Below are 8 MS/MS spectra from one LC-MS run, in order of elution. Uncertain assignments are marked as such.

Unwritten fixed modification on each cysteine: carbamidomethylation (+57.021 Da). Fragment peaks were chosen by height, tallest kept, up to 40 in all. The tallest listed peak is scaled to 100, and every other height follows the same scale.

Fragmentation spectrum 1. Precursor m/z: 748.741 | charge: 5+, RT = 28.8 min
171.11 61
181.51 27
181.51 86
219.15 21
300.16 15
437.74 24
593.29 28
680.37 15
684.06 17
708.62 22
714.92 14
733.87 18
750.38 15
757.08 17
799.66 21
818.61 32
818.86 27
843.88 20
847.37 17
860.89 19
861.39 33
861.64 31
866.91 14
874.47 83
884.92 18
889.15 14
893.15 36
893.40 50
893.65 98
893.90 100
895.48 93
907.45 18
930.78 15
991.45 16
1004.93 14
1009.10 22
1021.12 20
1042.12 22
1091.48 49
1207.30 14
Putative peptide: AVEAVFVSGDRDEASMNEYHSHM[Oxidation]TWPALPFSDK (40%); or AVEAVFVSGDRDEASM[Oxidation]NEYHSHMTWPALPFSDK (20%); or anything else (40%)
These differ only in where the modification sits.
Ions assigned (top candidate): 593.29: y5 | 874.47: y8 | 437.74: y8^2 | 171.11: b2 | 300.16: b3

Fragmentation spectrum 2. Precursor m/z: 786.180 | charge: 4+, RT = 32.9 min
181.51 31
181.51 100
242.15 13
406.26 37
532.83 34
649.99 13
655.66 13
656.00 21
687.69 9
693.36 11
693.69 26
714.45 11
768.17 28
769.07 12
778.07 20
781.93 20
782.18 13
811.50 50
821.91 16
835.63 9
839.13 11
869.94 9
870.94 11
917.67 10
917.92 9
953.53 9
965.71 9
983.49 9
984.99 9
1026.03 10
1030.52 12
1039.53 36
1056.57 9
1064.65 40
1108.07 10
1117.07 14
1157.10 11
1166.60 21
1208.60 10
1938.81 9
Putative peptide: EGVLQAEKDFNLKEHPEIPGVPNLQVIK (60%); or anything else (40%)
Ions assigned: 714.45: y6 | 811.50: y7 | 406.26: y7^2 | 1064.65: y10 | 532.83: y10^2 | 869.94: b15^2 | 655.66: b17^3 | 1039.53: b18^2 | 693.36: b18^3 | 1030.52: b18-H2O^2 | 1157.10: b21-H2O^2 | 781.93: precursor-NH3^4 | 656.00: b17^3 isotope | 693.69: b18^3 isotope | 782.18: precursor-NH3^4 isotope

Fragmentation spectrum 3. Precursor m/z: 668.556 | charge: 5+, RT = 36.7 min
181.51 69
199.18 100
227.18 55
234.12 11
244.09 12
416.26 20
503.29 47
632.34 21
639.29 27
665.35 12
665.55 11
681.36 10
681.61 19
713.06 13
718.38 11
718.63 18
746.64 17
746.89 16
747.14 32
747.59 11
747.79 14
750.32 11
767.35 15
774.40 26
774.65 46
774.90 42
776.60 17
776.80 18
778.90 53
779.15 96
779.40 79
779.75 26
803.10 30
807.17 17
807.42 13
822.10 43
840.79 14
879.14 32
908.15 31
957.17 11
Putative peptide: LLENFSDLAAQHGLAAVKRPLEEGFESGALR (90%)
Molecular formula: C148H236N42O46
Bond coverage: 11 of 30
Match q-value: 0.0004
Protein: Uncharacterized protein (CHLRE_01g045500v5, A0A2K3E7R0)
Residues the ladder does not order: E3-N4, A9-Q11, H12-G24, G28-R31
Ions assigned: 416.26: y4 | 503.29: y5 | 632.34: y6 | 779.40: y7 | 713.06: y20^3 | 803.10: y23^3 | 840.79: y24^3 | 879.14: y25^3 | 908.15: y26^3 | 957.17: y27^3 | 227.18: b2 | 199.18: a2

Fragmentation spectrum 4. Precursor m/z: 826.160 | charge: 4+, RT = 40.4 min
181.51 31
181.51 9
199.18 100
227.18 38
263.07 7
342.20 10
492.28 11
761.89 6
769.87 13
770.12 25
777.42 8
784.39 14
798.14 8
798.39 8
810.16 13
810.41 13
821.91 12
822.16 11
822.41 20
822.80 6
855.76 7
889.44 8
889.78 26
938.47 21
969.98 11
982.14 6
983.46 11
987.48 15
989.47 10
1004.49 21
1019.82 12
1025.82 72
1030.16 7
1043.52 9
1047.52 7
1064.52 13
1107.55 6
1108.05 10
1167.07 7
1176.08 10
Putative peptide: LIDM[Oxidation]FTTIHQFSSLEQHTHIEGLDTMLK (90%)
Molecular formula: C146H229N37O46S2
Bond coverage: 12 of 27
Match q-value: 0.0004
Protein: Dynein gamma chain, flagellar outer arm (ODA2, Q39575)
Residues the ladder does not order: T7-I8, S12-E15, Q16-E21, G22-D24, T25-K28
Ions assigned: 492.28: y4 | 777.42: y7 | 761.89: y13^2 | 969.98: y17^2 | 1043.52: y18^2 | 1107.55: y19^2 | 1176.08: y20^2 | 784.39: y20^3 | 855.76: y22^3 | 889.44: y23^3 | 938.47: y24^3 | 987.48: y25^3 | 1025.82: y26^3 | 227.18: b2 | 342.20: b3 | 1167.07: y20-H2O^2 | 1064.52: b18-H2O^2 | 199.18: a2 | 810.16: precursor-CH4SO^4 | 821.91: precursor-NH3^4 | 263.07: internal DM[Oxidation] | 810.41: precursor-CH4SO^4 isotope | 822.16: precursor-NH3^4 isotope | 822.41: precursor-NH3^4 2nd isotope | 1108.05: y19^2 isotope

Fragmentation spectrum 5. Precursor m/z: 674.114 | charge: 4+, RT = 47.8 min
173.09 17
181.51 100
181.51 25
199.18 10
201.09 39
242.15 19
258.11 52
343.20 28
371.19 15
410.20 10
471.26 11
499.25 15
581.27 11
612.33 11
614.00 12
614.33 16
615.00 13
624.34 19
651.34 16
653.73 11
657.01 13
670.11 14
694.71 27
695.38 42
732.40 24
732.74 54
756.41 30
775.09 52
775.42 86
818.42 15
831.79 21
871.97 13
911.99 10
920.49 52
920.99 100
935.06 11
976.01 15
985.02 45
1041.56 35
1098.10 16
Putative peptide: AEGLGALIEPDLLRADAAVAEKDLDK (90%)
Molecular formula: C117H197N31O41
Bond coverage: 9 of 25
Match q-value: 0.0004
Protein: Uncharacterized protein (CHLRE_14g611100v5, A0A2K3CX87)
Residues the ladder does not order: A1-E2, G5-A6, D11-V19, A20-K26
Ions assigned: 818.42: y7 | 871.97: y16^2 | 920.49: y17^2 | 614.00: y17^3 | 985.02: y18^2 | 657.01: y18^3 | 1041.56: y19^2 | 694.71: y19^3 | 1098.10: y20^2 | 732.40: y20^3 | 775.09: y22^3 | 831.79: y24^3 | 201.09: b2 | 258.11: b3 | 371.19: b4 | 499.25: b6 | 612.33: b7 | 976.01: y18-H2O^2 | 410.20: b5-H2O | 173.09: a2 | 343.20: a4 | 471.26: a6 | 242.15: internal LGA | 614.33: y17^3 isotope | 732.74: y20^3 isotope | 775.42: y22^3 isotope | 920.99: y17^2 isotope

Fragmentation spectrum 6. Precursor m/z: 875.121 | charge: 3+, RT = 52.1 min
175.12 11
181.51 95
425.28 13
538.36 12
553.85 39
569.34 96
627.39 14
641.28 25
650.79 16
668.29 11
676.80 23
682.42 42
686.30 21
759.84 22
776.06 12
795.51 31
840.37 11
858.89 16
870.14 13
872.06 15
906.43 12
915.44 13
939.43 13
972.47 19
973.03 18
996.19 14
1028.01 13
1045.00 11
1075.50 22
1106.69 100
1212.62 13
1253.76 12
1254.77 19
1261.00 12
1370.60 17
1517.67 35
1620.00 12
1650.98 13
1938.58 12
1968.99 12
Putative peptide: LGGMHGADTVASDSAFPTLLLPSPLR (90%)
Molecular formula: C116H187N31O36S
Bond coverage: 8 of 25
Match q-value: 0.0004
Protein: Uncharacterized protein (CHLRE_13g592551v5, A0A2K3D198)
Residues the ladder does not order: L1-T9, A11-A15, P17-L19, P22-L25
Ions assigned: 175.12: y1 | 569.34: y5 | 682.42: y6 | 795.51: y7 | 1106.69: y10 | 553.85: y10^2 | 1253.76: y11 | 627.39: y11^2 | 840.37: b9 | 939.43: b10 | 1370.60: b15 | 1517.67: b16 | 1028.01: b21^2 | 641.28: b14-H2O^2 | 676.80: b15-H2O^2 | 425.28: internal PTLL | 538.36: internal PTLLL

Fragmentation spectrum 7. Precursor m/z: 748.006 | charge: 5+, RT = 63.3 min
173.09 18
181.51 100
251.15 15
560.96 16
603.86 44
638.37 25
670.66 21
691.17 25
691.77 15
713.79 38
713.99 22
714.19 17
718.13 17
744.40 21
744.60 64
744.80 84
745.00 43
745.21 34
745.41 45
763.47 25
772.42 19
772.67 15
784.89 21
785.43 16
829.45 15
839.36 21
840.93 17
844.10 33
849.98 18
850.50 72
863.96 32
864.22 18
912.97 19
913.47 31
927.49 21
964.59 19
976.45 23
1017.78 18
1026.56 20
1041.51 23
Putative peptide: TAIHLDLYVHTLQFGDTLKFTDDKLSGLFSIVK (90%)
Molecular formula: C174H271N41O50
Bond coverage: 9 of 32
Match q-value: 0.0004
Protein: Central apparatus associated protein C1a-34 (CHLRE_06g256450v5, Q45QX4)
Residues the ladder does not order: T1-A2, I3-Y8, H10-Q13, F14-D16, T17-K19, F20-D22, D23-L25, G27-K33
Ions assigned: 763.47: y7 | 850.50: y8 | 603.86: y11^2 | 785.43: y14^2 | 744.40: y20^3 | 173.09: b2 | 927.49: b8 | 1026.56: b9 | 912.97: b16^2 | 844.10: b22^3 | 744.60: precursor-NH3^5 | 744.80: precursor-NH3^5 isotope | 745.00: precursor-NH3^5 2nd isotope | 745.21: precursor-NH3^5 3rd isotope | 913.47: b16^2 isotope

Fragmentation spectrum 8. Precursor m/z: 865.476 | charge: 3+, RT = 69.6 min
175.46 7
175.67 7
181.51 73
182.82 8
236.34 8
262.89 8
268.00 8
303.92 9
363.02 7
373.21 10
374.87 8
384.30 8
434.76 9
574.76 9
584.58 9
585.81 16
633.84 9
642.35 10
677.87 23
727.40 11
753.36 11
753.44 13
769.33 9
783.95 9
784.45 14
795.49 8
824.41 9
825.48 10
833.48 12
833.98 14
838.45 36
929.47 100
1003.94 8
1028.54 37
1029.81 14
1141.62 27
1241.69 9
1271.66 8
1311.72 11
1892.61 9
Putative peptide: QKSEAAGTAAAALLAVLVPAVEGATER (60%); or anything else (40%)
Ions assigned: 929.47: y9 | 1028.54: y10 | 1141.62: y11 | 1311.72: y13 | 585.81: b13^2 | 642.35: b14^2 | 677.87: b15^2 | 727.40: b16^2 | 783.95: b17^2 | 833.48: b18^2 | 633.84: b14-NH3^2 | 784.45: b17^2 isotope | 833.98: b18^2 isotope

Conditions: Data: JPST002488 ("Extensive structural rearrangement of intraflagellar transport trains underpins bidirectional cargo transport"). The sample comes from Chlamydomonas reinhardtii. Conditions of this sample: strain: CC-4422 (dhc1b-3, mt+); genotype: dhc1b-3 temperature-sensitive dynein-2 heavy chain mutant; material: cilia; treatment: 34 °C for 10 hours, in situ DSSO cross-linking; medium: Tris-acetate-phosphate (TAP); extract: DSSO cross-linked peptides, size exclusion chromatography fraction; fraction: SEC A4. Proteolytic enzyme: trypsin. Analysis was carried out on Orbitrap Eclipse.